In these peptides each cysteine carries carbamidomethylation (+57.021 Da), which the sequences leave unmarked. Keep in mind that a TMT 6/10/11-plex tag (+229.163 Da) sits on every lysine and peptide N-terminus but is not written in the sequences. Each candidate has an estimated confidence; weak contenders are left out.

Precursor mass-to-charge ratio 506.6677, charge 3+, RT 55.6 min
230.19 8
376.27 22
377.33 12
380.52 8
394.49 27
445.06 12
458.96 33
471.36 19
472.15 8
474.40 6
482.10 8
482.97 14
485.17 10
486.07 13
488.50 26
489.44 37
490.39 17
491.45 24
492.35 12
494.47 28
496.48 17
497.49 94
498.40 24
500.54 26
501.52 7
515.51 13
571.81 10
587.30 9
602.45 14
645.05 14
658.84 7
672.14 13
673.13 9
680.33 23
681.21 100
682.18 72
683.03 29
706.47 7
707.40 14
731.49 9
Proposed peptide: KAEEILK (70%); KEAEIIK (30%)
The evidence is split between these peptides.
Assignments (first sequence): y1 = 376.27, y2 = 489.44, y3 = 602.45, y4 = 731.49, b1 = 587.30, b3++ = 394.49, b4++ = 458.96, b5++ = 515.51, b6++ = 571.81, y2-H2O = 471.36

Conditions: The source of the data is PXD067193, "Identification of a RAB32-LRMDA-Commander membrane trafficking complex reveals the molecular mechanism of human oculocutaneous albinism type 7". Taxonomy: Homo sapiens. The study identifies LRMDA as a Commander (Retriever) binding protein that links Commander to RAB32, and tests its role in melanosome biogenesis and oculocutaneous albinism type 7. GFP-trap interactomes of GFP-LRMDA (wild type and point mutants) versus GFP in RPE1-hTERT cells, and of GFP-VPS26C in MNT1 melanocytes, were quantified with TMT multiplexed proteomics. Protein cleavage by trypsin. How were the ions fragmented? By CID. MS2 resolution: low (0.5 m/z tolerance).